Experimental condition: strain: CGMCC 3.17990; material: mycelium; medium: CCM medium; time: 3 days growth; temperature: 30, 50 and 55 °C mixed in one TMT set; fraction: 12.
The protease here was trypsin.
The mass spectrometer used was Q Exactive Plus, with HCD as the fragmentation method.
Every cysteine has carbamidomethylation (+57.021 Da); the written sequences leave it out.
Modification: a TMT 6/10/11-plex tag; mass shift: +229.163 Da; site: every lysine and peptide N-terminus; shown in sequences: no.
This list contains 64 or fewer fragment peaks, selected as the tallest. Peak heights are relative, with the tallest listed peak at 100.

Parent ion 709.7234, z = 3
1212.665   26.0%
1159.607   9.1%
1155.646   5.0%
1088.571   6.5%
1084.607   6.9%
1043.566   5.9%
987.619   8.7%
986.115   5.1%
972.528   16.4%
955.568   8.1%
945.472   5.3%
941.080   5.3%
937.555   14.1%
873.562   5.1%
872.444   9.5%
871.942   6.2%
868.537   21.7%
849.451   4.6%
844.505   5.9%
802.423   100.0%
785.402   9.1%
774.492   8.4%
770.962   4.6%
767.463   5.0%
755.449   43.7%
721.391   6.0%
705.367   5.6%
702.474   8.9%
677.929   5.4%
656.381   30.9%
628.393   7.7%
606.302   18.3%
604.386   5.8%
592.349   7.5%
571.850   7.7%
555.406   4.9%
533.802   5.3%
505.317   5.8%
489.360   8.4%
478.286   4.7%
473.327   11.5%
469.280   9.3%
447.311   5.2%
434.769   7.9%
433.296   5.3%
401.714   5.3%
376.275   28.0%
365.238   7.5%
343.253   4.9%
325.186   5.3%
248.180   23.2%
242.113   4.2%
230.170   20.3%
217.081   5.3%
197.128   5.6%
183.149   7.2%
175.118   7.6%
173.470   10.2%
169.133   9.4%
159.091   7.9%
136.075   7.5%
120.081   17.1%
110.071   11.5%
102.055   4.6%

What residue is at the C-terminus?
Arginine (R)

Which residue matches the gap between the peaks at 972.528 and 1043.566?
The separation is 71.038, consistent with alanine (A) at residue mass 71.037.

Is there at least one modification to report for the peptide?
No modification to report.

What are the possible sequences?
PTLDVLSEAGIPVTVACR
Conf.: near certain

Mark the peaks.
- 102.055: imm E
- 169.133: int PV-CO
- 175.118: y1+
- 197.128: int PV
- 217.081: int SE
- 230.170: cleaved tag
- 401.714: y7++
- 606.302: y5+
- 656.381: b4+
- 705.367: y6+
- 755.449: b5+
- 785.402: y7-NH3+
- 802.423: y7+
- 868.537: b6+
- 937.555: b7-H2O+
- 955.568: b7+
- 972.528: y9+
- 1043.566: y10+
- 1084.607: b8+
- 1155.646: b9+
- 1212.665: b10+